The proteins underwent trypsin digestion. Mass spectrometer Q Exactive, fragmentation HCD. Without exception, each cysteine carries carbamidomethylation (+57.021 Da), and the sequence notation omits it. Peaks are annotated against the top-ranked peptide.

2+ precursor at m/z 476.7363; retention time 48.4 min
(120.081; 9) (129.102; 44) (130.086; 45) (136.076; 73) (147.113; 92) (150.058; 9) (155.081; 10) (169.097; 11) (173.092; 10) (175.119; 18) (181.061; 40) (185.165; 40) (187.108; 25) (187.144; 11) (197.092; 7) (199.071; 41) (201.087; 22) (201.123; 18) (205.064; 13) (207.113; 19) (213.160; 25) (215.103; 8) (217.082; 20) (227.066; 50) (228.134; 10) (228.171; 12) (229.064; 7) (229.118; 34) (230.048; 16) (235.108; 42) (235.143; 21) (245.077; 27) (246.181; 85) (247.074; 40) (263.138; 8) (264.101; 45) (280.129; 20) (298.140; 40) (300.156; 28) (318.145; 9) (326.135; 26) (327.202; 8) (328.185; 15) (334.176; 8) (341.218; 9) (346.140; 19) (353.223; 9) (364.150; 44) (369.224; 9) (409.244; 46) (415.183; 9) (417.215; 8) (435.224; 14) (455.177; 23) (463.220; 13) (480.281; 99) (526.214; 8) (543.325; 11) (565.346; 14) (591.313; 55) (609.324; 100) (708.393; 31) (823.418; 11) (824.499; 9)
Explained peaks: 147.113 [y1 +K] | 246.181 [y2 +V] | 409.244 [y3 +Y] | 480.281 [y4 +A] | 609.324 [y5 +Q(deam)] | 708.393 [y6 +V] | 823.418 [y7 +D] | 245.077 [b2 +ED] | 129.102 [y1-H2O] | 130.086 [y1-NH3] | 228.171 [y2-H2O] | 227.066 [b2-H2O] | 326.135 [b3-H2O] | 455.177 [b4-H2O] | 526.214 [b5-H2O] | 217.082 [a2] | 173.092 [int. Q(deam)A-CO] | 187.108 [int. DV-CO] | 201.087 [int. Q(deam)A] | 201.123 [int. VQ(deam)-CO] | 207.113 [int. AY-CO] | 215.103 [int. DV] | 229.118 [int. VQ(deam)] | 235.108 [int. AY] | 235.143 [int. YV-CO] | 263.138 [int. YV] | 300.156 [int. VQ(deam)A] | 334.176 [int. AYV] | 364.150 [int. Q(deam)AY] | 415.183 [int. DVQ(deam)A] | 463.220 [int. VQ(deam)AY] | 136.076 [Imm-Y]
Top candidate: EDVQ(deam)AYVK (confident, 99%)
Mods: deamidation on Q4; Formula: C42H65N9O16; Calculated mass: 951.4549 Da; Mass error: +3.3 ppm; Backbone bonds with an ion: 7 of 7; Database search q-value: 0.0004; Measured neutral mass: 951.458 Da